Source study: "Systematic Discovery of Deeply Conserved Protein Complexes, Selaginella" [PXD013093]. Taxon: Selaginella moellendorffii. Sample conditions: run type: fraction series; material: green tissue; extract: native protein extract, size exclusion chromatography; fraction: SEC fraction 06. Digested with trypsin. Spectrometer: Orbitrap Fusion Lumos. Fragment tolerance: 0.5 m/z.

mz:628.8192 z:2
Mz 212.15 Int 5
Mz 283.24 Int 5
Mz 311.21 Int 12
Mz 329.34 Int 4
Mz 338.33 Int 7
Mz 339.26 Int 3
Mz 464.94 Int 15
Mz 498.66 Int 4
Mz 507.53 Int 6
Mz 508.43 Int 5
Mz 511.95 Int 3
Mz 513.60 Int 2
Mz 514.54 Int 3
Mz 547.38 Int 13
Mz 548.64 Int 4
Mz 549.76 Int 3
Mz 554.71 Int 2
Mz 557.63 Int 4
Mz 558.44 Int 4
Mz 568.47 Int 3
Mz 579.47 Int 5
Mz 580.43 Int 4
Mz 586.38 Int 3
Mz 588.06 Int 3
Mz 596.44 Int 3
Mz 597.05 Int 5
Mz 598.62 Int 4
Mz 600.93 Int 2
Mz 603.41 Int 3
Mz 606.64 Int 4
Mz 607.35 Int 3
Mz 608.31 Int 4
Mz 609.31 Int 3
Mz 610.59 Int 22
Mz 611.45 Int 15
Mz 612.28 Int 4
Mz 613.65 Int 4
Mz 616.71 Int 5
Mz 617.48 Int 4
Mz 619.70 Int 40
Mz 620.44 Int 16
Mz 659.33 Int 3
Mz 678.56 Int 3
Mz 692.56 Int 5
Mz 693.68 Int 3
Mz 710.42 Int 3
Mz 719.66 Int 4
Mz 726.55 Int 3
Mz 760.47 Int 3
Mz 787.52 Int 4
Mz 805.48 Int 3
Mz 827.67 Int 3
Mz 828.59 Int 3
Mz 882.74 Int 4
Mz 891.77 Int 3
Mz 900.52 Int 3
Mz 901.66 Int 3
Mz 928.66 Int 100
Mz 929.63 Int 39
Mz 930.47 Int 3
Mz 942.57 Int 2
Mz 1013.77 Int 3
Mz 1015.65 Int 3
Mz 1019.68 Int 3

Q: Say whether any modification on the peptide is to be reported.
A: Negative.

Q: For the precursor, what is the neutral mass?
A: 1255.624 Da, the result of (m/z minus 1.00728) times 2.

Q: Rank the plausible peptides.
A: AASVPANVPDMGK, 99%

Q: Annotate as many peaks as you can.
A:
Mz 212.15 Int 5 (b3-H2O)
Mz 283.24 Int 5 (?)
Mz 311.21 Int 12 (b4-H2O)
Mz 329.34 Int 4 (b4)
Mz 338.33 Int 7 (?)
Mz 339.26 Int 3 (?)
Mz 464.94 Int 15 (y9++)
Mz 498.66 Int 4 (?)
Mz 507.53 Int 6 (?)
Mz 508.43 Int 5 (?)
Mz 511.95 Int 3 (?)
Mz 513.60 Int 2 (?)
Mz 514.54 Int 3 (?)
Mz 547.38 Int 13 (y5)
Mz 548.64 Int 4 (?)
Mz 549.76 Int 3 (?)
Mz 554.71 Int 2 (?)
Mz 557.63 Int 4 (?)
Mz 558.44 Int 4 (?)
Mz 568.47 Int 3 (?)
Mz 579.47 Int 5 (?)
Mz 580.43 Int 4 (?)
Mz 586.38 Int 3 (?)
Mz 588.06 Int 3 (?)
Mz 596.44 Int 3 (?)
Mz 597.05 Int 5 (?)
Mz 598.62 Int 4 (?)
Mz 600.93 Int 2 (?)
Mz 603.41 Int 3 (?)
Mz 606.64 Int 4 (?)
Mz 607.35 Int 3 (?)
Mz 608.31 Int 4 (?)
Mz 609.31 Int 3 (?)
Mz 610.59 Int 22 (?)
Mz 611.45 Int 15 (?)
Mz 612.28 Int 4 (?)
Mz 613.65 Int 4 (?)
Mz 616.71 Int 5 (?)
Mz 617.48 Int 4 (?)
Mz 619.70 Int 40 (prec-H2O++)
Mz 620.44 Int 16 (?)
Mz 659.33 Int 3 (?)
Mz 678.56 Int 3 (?)
Mz 692.56 Int 5 (b8-H2O)
Mz 693.68 Int 3 (b8-H2O 13C)
Mz 710.42 Int 3 (b8)
Mz 719.66 Int 4 (?)
Mz 726.55 Int 3 (?)
Mz 760.47 Int 3 (y7)
Mz 787.52 Int 4 (?)
Mz 805.48 Int 3 (?)
Mz 827.67 Int 3 (?)
Mz 828.59 Int 3 (?)
Mz 882.74 Int 4 (?)
Mz 891.77 Int 3 (?)
Mz 900.52 Int 3 (?)
Mz 901.66 Int 3 (?)
Mz 928.66 Int 100 (y9)
Mz 929.63 Int 39 (y9 13C)
Mz 930.47 Int 3 (?)
Mz 942.57 Int 2 (?)
Mz 1013.77 Int 3 (?)
Mz 1015.65 Int 3 (?)
Mz 1019.68 Int 3 (?)

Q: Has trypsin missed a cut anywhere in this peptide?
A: Count: 0.

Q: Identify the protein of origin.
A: plastoquinol--plastocyanin reductase (SELMODRAFT_174399, D8RU66), residues 50 to 62 (shared; other genes: 1).

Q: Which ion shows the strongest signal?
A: The signal at m/z 928.66 corresponds to y9, namely the last 9 residues (PANVPDMGK), charge 1+.